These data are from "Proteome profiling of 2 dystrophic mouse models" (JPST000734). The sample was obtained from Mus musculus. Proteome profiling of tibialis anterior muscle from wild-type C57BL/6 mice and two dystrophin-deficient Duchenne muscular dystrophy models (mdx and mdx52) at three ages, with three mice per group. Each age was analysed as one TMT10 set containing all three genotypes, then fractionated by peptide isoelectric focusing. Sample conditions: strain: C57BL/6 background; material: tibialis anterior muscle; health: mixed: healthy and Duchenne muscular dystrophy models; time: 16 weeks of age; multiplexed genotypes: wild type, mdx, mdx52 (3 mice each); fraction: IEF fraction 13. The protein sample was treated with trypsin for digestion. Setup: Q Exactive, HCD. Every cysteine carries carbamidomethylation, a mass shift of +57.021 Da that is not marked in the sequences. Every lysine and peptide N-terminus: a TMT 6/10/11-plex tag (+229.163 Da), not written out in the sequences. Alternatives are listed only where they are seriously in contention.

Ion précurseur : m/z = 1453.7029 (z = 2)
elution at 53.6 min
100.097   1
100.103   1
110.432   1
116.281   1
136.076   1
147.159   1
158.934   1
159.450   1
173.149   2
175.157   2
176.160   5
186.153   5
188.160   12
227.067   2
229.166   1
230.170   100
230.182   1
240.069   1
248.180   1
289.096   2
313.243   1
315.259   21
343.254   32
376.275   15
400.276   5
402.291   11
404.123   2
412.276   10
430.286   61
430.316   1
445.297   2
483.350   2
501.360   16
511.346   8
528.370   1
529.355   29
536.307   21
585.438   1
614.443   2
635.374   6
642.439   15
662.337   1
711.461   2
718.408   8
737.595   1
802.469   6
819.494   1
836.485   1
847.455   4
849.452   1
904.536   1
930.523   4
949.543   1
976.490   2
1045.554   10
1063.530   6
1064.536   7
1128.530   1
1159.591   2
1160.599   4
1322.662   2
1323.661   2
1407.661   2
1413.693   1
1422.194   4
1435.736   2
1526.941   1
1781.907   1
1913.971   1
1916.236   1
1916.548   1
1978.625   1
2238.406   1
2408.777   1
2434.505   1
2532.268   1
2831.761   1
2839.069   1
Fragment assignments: {"376.28": "y1 +K", "536.31": "y2 +C", "635.37": "y3 +V", "343.25": "b1 +L", "430.29": "b2 +S", "529.36": "b3 +V", "642.44": "b4 +L", "802.47": "b5 +C", "930.52": "b6 +Q", "1045.55": "b7 +D", "1159.59": "b8 +N", "1322.66": "b9 +Y", "1435.74": "b10 +L", "718.41": "y4-CH4SO", "847.46": "y5-CH4SO", "976.49": "y6-CH4SO", "1063.53": "y7-CH4SO", "1407.66": "y10-CH4SO", "412.28": "b2-H2O", "511.35": "b3-H2O", "315.26": "a1", "402.29": "a2", "501.36": "a3", "614.44": "a4", "289.10": "int CQ", "404.12": "int CQD", "136.08": "immonium Y", "230.17": "cleaved tag", "1064.54": "y7-CH4SO 13C", "1323.66": "b9 13C"}
Suggested sequence: LSVLCQDNYLTQDSEEM(ox)VCK
Chance of being right: 99%
Other contenders: none in contention
PTMs: oxidation on M17 | Elemental formula: C116[13C]8H202N28[15N]2O43S3 | Theoretical neutral mass: 2905.3913 Da | Error: -0.0 ppm | Cleavages seen: 13 of 19 | From protein: Complement factor H (Cfh, P06909) | Precursor neutral mass: 2905.391 Da